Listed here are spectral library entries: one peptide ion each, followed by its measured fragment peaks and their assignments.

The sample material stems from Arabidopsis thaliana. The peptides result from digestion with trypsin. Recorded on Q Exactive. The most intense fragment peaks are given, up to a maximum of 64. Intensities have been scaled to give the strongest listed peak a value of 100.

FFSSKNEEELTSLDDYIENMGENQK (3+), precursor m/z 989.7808
389.229 15
417.198 4 int(TSLD)
431.162 8
472.279 5
507.205 6 int(LDDY)
518.259 10 y4
532.231 8
549.742 9 b9²⁺
558.247 5 y5-NH3
575.279 38 y5
588.277 5
606.281 6 b10²⁺
630.274 5
647.807 9 b11-H2O²⁺
682.309 15
691.313 11 b12-H2O²⁺
706.318 23 y6
711.348 4 b6
786.332 6
803.335 16 y7-NH3
820.361 52 y7
840.384 7 b7
862.897 9 b15-H2O²⁺
871.890 8 b15²⁺
889.404 4
898.357 10
917.425 9
931.392 23 y8-H2O
944.430 5 b16-H2O²⁺
949.404 100 y8
969.426 16 b8
1000.461 8
1010.477 3
1018.459 4
1031.043 11
1045.468 7 y9-NH3
1062.485 71 y9
1071.493 5
1081.461 9 b9-NH3
1088.542 10
1098.474 63 b9
1114.550 4
1124.071 21
1147.548 4
1159.583 13
1183.552 4
1193.540 9 b10-H2O
1210.095 19
1211.558 56 b10
1225.554 36 y10
1253.623 19
1294.587 15 b11-H2O
1312.602 23 b11
1333.615 6
1340.572 38 y11
1381.629 15 b12-H2O
1399.646 13 b12
1438.601 9 y12-NH3
1448.635 7
1455.599 100 y12
1568.678 25 y13
1655.736 31 y14
1742.789 19 b15
1756.747 18 y15
Estimated probability: 0.99